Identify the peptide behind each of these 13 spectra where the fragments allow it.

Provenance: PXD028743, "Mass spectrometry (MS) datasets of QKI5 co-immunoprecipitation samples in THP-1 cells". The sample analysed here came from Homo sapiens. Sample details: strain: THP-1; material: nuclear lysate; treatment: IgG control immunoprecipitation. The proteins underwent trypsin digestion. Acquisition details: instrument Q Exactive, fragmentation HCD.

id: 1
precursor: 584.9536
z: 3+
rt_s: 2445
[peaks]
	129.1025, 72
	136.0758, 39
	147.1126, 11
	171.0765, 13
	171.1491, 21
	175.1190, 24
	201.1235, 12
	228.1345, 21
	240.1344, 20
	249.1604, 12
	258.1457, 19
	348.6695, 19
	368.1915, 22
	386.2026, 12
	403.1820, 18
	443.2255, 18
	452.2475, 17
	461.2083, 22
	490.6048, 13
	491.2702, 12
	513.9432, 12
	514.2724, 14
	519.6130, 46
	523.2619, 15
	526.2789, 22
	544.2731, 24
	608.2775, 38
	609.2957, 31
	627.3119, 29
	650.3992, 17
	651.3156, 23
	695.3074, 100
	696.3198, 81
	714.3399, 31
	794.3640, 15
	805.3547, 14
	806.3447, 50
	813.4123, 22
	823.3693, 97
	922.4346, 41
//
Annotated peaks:
* 175.1190 = y1
* 201.1235 = b2
* 696.3198 = b7
Putative peptide: LSSSFSSRGQQQEPGR with an M+2 precursor - 55%

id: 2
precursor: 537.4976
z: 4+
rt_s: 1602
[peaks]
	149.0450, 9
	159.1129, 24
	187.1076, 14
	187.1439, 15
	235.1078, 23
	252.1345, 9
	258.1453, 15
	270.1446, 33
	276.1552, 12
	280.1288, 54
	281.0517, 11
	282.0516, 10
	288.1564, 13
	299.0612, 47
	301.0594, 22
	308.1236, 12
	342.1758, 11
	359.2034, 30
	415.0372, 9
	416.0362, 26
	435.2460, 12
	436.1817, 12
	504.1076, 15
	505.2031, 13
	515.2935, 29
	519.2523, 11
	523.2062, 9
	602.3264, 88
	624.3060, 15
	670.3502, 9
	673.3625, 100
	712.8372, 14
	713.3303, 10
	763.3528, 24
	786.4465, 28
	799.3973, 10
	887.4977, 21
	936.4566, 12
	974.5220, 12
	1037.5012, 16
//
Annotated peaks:
* 276.1552 = y2
* 670.3502 = y6
* 799.3973 = y7
* 936.4566 = y8
* 1037.5012 = y9
* 519.2523 = y9(2+)
* 712.8372 = y12(2+)
* 763.3528 = y13(2+)
* 308.1236 = b2
* 436.1817 = b3
* 258.1453 = y2-H2O
* 624.3060 = y11-NH3(2+)
* 505.2031 = b4-H2O
* 280.1288 = a2
* 270.1446 = SVT-H2O internal
* 288.1564 = SVT internal
Putative peptide: [+57.0215]-SYQSVTC[+57.0215]QVTHEGHTVEK - 65%

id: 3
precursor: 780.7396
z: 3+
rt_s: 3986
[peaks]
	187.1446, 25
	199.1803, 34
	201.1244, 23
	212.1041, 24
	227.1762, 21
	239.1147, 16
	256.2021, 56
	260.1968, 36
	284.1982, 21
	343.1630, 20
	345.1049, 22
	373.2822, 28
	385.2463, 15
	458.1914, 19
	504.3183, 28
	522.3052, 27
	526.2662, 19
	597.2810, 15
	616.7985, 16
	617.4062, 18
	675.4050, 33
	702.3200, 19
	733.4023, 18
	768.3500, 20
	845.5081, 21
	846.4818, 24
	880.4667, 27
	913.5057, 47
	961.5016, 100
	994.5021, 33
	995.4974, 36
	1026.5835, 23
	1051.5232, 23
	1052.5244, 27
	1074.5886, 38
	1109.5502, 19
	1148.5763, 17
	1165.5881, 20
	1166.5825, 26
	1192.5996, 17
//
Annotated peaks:
* 260.1968 = y2
* 373.2822 = y3
* 187.1446 = y3(2+)
* 504.3183 = y4
* 617.4062 = y5
* 846.4818 = y7
* 961.5016 = y8
* 1074.5886 = y9
* 284.1982 = b2
* 385.2463 = b3
* 522.3052 = b4
* 733.4023 = b6
* 880.4667 = b7
* 994.5021 = b8
* 1051.5232 = b9
* 526.2662 = b9(2+)
* 1165.5881 = b10
* 256.2021 = a2
* 199.1803 = LI-CO internal
* 212.1041 = PN internal
* 227.1762 = LI internal
* 239.1147 = TH internal
* 343.1630 = LDN internal
* 345.1049 = DND internal
* 458.1914 = LDND internal
* 995.4974 = b8 iso1
* 1052.5244 = b9 iso1
* 1166.5825 = b10 iso1
Putative peptide: [+57.0215]-IITHPNFNGNTLDNDIMLIK - 55%; or IITH[+57.0215]PNFNGNTLDNDIMLIK - 15%
Too few site-determining ions to place the modification firmly.

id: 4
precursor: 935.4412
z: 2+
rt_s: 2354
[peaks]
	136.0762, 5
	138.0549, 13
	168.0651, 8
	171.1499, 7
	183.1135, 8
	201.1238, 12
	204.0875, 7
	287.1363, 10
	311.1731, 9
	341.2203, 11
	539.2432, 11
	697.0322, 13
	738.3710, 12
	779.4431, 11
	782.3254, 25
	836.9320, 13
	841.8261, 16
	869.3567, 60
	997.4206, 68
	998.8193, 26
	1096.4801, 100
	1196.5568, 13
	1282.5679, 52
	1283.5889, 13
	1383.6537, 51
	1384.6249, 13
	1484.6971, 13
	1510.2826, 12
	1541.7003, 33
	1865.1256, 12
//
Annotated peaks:
* 782.3254 = y6
* 869.3567 = y7
* 997.4206 = y8
* 1096.4801 = y9
* 1282.5679 = y11
* 1383.6537 = y12
* 1484.6971 = y13
* 1541.7003 = y14
* 201.1238 = b2
* 183.1135 = b2-H2O
* 311.1731 = b3-H2O
* 287.1363 = TQG internal
Putative peptide: VTQGTTSVVQSFNR[+14.0157]GDC[+57.0215] - 55%; or VTQGTTSVVQSFNRGD[+14.0157]C[+57.0215] - 30%
Too few site-determining ions to place the modification firmly.

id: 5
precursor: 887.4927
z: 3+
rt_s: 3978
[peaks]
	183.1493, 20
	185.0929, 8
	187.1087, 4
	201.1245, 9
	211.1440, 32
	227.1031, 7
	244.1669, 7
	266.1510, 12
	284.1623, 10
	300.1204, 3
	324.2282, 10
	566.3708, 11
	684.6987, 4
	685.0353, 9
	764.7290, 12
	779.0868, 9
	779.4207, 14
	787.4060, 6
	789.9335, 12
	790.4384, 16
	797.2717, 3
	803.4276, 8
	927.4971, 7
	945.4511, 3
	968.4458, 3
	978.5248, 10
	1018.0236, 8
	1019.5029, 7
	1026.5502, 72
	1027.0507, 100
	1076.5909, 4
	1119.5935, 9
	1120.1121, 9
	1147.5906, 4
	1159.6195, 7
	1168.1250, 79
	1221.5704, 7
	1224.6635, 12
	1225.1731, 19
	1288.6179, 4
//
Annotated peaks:
* 789.9335 = y14(2+)
* 927.4971 = y16(2+)
* 1026.5502 = y18(2+)
* 1119.5935 = y20(2+)
* 1168.1250 = y21(2+)
* 779.0868 = y21(3+)
* 1224.6635 = y22(2+)
* 211.1440 = b2
* 324.2282 = b3
* 1159.6195 = y21-NH3(2+)
* 1120.1121 = b21-H2O(2+)
* 183.1493 = a2
* 185.0929 = PS internal
* 187.1087 = SV internal
* 227.1031 = PE internal
* 266.1510 = PSV-H2O internal
* 284.1623 = PSV internal
* 779.4207 = y21(3+) iso1
* 790.4384 = y14(2+) iso1
* 1027.0507 = y18(2+) iso1
* 1225.1731 = y22(2+) iso1
Putative peptide: IPIPSVPTFQPSTPVPERLEAVQR with an M+2 precursor - 90%
Modifications: none | Intensity explained: 79% | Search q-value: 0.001 | Protein: Tubulinyl-Tyr carboxypeptidase 1 (VASH1, Q7L8A9) | Location: 104-127 | Organism: Homo sapiens

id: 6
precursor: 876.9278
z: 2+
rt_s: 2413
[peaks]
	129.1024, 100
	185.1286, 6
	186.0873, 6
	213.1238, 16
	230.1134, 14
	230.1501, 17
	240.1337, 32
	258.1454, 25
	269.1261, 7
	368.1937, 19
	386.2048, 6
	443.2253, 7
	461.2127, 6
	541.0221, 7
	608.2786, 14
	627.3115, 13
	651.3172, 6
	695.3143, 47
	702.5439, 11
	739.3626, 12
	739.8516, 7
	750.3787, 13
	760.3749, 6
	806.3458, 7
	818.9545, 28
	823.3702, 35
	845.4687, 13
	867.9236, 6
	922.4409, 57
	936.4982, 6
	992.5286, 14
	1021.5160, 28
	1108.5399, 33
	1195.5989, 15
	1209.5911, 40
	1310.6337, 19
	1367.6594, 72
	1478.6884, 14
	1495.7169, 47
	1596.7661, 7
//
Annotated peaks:
* 1310.6337 = y11
* 1367.6594 = y12
* 1495.7169 = y13
* 258.1454 = b2
* 386.2048 = b3
* 443.2253 = b4
* 739.3626 = b13(2+)
* 129.1024 = y1-H2O
* 1478.6884 = y13-NH3
* 739.8516 = y13-NH3(2+)
* 240.1337 = b2-H2O
* 368.1937 = b3-H2O
* 230.1501 = a2
* 867.9236 = parent-H2O(2+)
Putative peptide: KEQGKLM[+15.9949]GMN[+0.9840]EITEK - 50%; or KEQGKLMGM[+15.9949]N[+0.9840]EITEK - 10%
Too few site-determining ions to place the modification firmly.

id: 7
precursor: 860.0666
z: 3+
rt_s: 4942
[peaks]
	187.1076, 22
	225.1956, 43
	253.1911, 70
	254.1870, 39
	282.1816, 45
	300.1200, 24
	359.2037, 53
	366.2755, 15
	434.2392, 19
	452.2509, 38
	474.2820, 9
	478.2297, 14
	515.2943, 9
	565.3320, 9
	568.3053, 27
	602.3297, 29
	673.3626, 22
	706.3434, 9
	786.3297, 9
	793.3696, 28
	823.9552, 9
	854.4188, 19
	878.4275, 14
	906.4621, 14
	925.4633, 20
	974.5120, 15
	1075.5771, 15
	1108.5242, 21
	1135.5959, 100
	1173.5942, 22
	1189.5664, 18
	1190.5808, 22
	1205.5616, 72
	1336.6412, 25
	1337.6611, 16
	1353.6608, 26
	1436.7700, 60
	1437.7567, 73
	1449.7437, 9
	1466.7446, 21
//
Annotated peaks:
* 478.2297 = y3
* 706.3434 = y5
* 793.3696 = y6
* 906.4621 = y7
* 1108.5242 = y9
* 1205.5616 = y10
* 187.1076 = b2
Putative peptide: SVSLTC[+57.0215]MINGFYPSDISVEW[+15.9949]EK - 40%

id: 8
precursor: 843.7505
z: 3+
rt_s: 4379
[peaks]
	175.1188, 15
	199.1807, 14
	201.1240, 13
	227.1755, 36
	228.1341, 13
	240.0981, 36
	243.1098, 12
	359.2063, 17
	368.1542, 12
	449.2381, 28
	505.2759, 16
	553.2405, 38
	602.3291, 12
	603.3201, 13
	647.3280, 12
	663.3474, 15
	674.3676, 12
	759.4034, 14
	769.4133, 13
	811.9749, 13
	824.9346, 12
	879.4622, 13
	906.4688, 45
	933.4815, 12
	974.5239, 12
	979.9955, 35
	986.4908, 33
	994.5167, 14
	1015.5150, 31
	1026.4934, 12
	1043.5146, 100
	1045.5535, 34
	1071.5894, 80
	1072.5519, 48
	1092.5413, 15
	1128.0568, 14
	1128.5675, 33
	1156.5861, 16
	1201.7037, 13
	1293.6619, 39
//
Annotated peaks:
* 175.1188 = y1
* 1043.5146 = y8
* 1156.5861 = y9
* 1293.6619 = y10
* 647.3280 = y10(2+)
* 824.9346 = y13(2+)
* 906.4688 = y14(2+)
* 979.9955 = y15(2+)
* 1015.5150 = y16(2+)
* 1072.5519 = y17(2+)
* 1026.4934 = y8-NH3
* 1128.0568 = y18-NH3(2+)
* 240.0981 = b2-H2O
* 368.1542 = b3-H2O
* 553.2405 = b5-H2O
* 199.1807 = IL-CO internal
* 227.1755 = IL internal
* 228.1341 = NL internal
* 243.1098 = QN internal
* 1128.5675 = y18-NH3(2+) iso1
Putative peptide: EQQNAFYEILHLPNLTE[+57.0215]EQR - 20%; or EQQNAFYEILHLPNLTEE[+57.0215]QR - 20%
Too few site-determining ions to place the modification firmly.

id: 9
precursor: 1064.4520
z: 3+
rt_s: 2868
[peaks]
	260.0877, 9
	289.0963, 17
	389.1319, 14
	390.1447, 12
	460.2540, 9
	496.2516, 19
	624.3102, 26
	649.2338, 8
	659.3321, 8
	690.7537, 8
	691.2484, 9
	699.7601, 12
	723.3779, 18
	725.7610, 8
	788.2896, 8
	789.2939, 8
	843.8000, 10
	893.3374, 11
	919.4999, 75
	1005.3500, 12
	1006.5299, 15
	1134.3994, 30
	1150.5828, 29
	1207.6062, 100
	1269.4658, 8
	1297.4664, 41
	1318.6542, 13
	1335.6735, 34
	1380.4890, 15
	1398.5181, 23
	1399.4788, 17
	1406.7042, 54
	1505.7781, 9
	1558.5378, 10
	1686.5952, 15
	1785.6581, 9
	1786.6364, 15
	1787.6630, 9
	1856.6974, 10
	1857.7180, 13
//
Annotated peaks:
* 496.2516 = y4
* 624.3102 = y5
* 723.3779 = y6
* 919.4999 = y8
* 460.2540 = y8(2+)
* 1006.5299 = y9
* 1150.5828 = y11
* 1207.6062 = y12
* 1335.6735 = y13
* 1406.7042 = y14
* 1505.7781 = y15
* 260.0877 = b2
* 389.1319 = b3
* 1005.3500 = b8
* 1134.3994 = b9
* 1297.4664 = b10
* 649.2338 = b10(2+)
* 1398.5181 = b11
* 699.7601 = b11(2+)
* 1558.5378 = b12
* 1686.5952 = b13
* 843.8000 = b13(2+)
* 1785.6581 = b14
* 893.3374 = b14(2+)
* 1856.6974 = b15
* 1318.6542 = y13-NH3
* 659.3321 = y13-H2O(2+)
* 1380.4890 = b11-H2O
* 690.7537 = b11-H2O(2+)
* 691.2484 = b11-NH3(2+)
* 1269.4658 = a10
* 289.0963 = C[+57.0215]Q internal
* 390.1447 = TC[+57.0215]Q internal
Putative peptide: SD[+57.0215]EYNSHDEYTC[+57.0215]QVAQGSGSPVVQSFSR - 40%; or [+57.0215]-SDEYNSHDEYTC[+57.0215]QVAQGSGSPVVQSFSR - 20%
Too few site-determining ions to place the modification firmly.

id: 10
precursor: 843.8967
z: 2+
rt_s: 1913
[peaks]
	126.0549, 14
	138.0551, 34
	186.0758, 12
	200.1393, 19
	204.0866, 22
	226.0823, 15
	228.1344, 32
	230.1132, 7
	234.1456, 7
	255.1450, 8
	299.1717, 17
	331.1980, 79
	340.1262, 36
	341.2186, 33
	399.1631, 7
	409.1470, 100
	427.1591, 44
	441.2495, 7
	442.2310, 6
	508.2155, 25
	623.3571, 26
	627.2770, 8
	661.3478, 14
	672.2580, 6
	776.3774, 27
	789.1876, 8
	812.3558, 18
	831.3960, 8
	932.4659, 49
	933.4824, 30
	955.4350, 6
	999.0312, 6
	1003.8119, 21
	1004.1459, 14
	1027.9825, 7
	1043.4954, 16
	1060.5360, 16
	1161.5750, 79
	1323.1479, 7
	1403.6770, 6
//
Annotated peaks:
* 234.1456 = y2
* 331.1980 = y3
* 661.3478 = y6
* 776.3774 = y7
* 932.4659 = y9
* 1060.5360 = y10
* 1161.5750 = y11
* 226.0823 = b3
* 340.1262 = b4
* 427.1591 = b5
* 627.2770 = b7
* 812.3558 = b9
* 441.2495 = y4-H2O
* 442.2310 = y4-NH3
* 1043.4954 = y10-NH3
* 409.1470 = b5-H2O
* 508.2155 = b6-H2O
* 399.1631 = a5
* 230.1132 = TQ internal
Putative peptide: AD[-18.0106]GNSVTQGVDTTQPSK - 85%
Modifications: dehydration on D2 | Intensity explained: 62% | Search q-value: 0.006

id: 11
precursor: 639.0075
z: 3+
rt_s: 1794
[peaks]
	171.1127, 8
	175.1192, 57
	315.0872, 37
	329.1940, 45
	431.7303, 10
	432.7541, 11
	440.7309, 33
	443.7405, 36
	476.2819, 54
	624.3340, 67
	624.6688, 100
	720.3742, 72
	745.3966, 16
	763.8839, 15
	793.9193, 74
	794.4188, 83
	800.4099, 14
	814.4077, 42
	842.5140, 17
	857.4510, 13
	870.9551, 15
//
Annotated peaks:
* 175.1192 = y1
* 476.2819 = y4
* 745.3966 = y12(2+)
* 793.9193 = y13(2+)
* 329.1940 = b3
* 720.3742 = b12(2+)
* 763.8839 = b13(2+)
* 814.4077 = b14(2+)
* 870.9551 = b15(2+)
* 794.4188 = y13(2+) iso1
Putative peptide: TARPPLREQQFN[+0.9840]STIR - 80%

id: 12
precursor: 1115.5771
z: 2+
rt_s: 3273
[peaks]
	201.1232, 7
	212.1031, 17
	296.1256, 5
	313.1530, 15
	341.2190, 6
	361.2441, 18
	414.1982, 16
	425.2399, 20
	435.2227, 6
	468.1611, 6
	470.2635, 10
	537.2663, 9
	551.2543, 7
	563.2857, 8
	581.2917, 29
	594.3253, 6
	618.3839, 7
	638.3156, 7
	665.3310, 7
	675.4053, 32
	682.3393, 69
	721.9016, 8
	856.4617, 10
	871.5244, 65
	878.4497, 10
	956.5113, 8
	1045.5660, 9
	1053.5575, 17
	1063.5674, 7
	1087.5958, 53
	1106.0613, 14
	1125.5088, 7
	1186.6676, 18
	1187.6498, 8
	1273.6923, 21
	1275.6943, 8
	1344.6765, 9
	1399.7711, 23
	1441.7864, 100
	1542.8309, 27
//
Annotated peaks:
* 361.2441 = y3
* 618.3839 = y6
* 675.4053 = y7
* 871.5244 = y9
* 1087.5958 = y11
* 1186.6676 = y12
* 1273.6923 = y13
* 1441.7864 = y15
* 1542.8309 = y16
* 201.1232 = a2
Putative peptide: DIVMTQTPASVSEPVGGTVTIK - 90%
Modifications: none | Intensity explained: 48% | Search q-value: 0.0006 | Cleavage: one end was not made by the enzyme

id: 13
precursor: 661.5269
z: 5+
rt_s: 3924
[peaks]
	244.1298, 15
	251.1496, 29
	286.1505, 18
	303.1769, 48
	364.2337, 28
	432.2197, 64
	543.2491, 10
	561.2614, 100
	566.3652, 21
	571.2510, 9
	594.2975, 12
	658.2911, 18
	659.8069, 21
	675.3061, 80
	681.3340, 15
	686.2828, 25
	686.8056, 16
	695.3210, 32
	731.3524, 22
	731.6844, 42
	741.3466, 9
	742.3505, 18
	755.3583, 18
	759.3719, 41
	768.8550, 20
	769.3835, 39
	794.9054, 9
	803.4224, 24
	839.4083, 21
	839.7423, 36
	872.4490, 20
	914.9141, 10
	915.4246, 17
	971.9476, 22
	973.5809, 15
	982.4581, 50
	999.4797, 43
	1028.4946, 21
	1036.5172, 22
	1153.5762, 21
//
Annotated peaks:
* 303.1769 = y2
* 432.2197 = y3
* 561.2614 = y4
* 675.3061 = y5
* 999.4797 = y8
* 659.8069 = b11(2+)
* 695.3210 = b12(2+)
* 768.8550 = b13(2+)
* 914.9141 = b15(2+)
* 731.3524 = b18(3+)
* 839.4083 = b21(3+)
* 286.1505 = y2-NH3
* 543.2491 = y4-H2O
* 982.4581 = y8-NH3
* 686.8056 = b12-NH3(2+)
* 251.1496 = LH internal
* 364.2337 = ILH internal
* 731.6844 = b18(3+) iso1
* 839.7423 = b21(3+) iso1
Putative peptide: ADNKFNKEQQN[+0.9840]AFYEILHLPNLNEEQR - 20%; or ADN[+0.9840]KFNKEQQNAFYEILHLPNLNEEQR - 20%; or ADNKFN[+0.9840]KEQQNAFYEILHLPNLNEEQR - 20%; or ADNKFNKEQQ[+0.9840]NAFYEILHLPNLNEEQR - 15%
Too few site-determining ions to place the modification firmly.